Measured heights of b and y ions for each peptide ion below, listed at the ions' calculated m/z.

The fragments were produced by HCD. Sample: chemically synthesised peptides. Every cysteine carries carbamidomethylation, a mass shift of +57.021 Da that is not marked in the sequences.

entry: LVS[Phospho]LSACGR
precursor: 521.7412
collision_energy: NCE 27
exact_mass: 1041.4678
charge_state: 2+
mz: [550.24, 830.32, 213.16, 463.21, 663.32, 380.16, 392.17, 465.20, 232.14, 175.12, 929.39, 493.24, 580.27]
height: [100.0, 88.0, 46.0, 31.0, 28.0, 16.0, 12.0, 10.0, 5.0, 3.0, 3.0, 2.0, 1.0]
annotation: ["y5+", "y7+", "b2+", "y4+", "y6+", "b3+", "y3+", "y8++", "y2+", "y1+", "y8+", "b4+", "b5+"]

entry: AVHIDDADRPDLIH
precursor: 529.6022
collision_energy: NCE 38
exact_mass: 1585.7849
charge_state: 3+
mz: [156.08, 308.17, 269.16, 640.32, 583.78, 603.28, 1166.54, 375.72, 468.75, 171.11, 526.26, 594.32, 936.49, 1051.52, 382.24, 708.85, 1205.55]
height: [100.0, 18.0, 5.0, 5.0, 4.0, 4.0, 4.0, 3.0, 3.0, 2.0, 2.0, 2.0, 2.0, 2.0, 1.0, 1.0, 1.0]
annotation: ["y1+", "b3+", "y2+", "y11++", "y10++", "b11++", "y10+", "y6++", "y8++", "b2+", "y9++", "y5+", "y8+", "y9+", "y3+", "y12++", "b11+"]

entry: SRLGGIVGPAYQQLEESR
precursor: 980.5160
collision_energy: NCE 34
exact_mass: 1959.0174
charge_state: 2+
mz: [262.15, 1277.61, 175.12, 1376.68, 391.19, 1220.59, 683.42, 1698.88, 244.14, 740.44, 1071.59, 908.53, 584.35, 1199.65, 1603.81, 1569.84, 1716.89, 889.44, 761.38, 1052.50, 1327.71, 633.32, 520.24, 1546.79, 937.00, 1440.80, 471.27, 664.36, 1489.76, 357.22, 1123.54, 1785.91, 600.33, 610.80, 639.31, 414.25, 454.77, 536.30, 720.90]
height: [100.0, 99.0, 45.0, 45.0, 42.0, 37.0, 36.0, 27.0, 26.0, 25.0, 24.0, 22.0, 20.0, 20.0, 19.0, 18.0, 18.0, 15.0, 13.0, 13.0, 13.0, 12.0, 10.0, 10.0, 9.0, 9.0, 8.0, 7.0, 7.0, 6.0, 6.0, 6.0, 5.0, 5.0, 5.0, 4.0, 4.0, 4.0, 4.0]
annotation: ["y2+", "y11+", "y1+", "y12+", "y3+", "y10+", "b7+", "b16+", "b2+", "b8+", "b11+", "b10+", "b6+", "b12+", "y15+", "b15+", "y16+", "y7+", "y6+", "y8+", "b13+", "y5+", "y4+", "y14+", "y17++", "b14+", "b5+", "b13++", "y13+", "b3+", "y9+", "b17+", "b12++", "y10++", "y11++", "b4+", "b10++", "b11++", "b14++"]

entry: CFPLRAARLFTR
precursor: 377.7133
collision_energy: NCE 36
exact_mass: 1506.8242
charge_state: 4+
mz: [400.92, 175.12, 423.24, 449.94, 368.56, 417.75, 536.32, 276.17, 330.87, 382.23]
height: [100.0, 47.0, 33.0, 27.0, 24.0, 24.0, 24.0, 16.0, 9.0, 7.0]
annotation: ["y10+++", "y1+", "y3+", "y11+++", "y9+++", "y7++", "y4+", "y2+", "y8+++", "y6++"]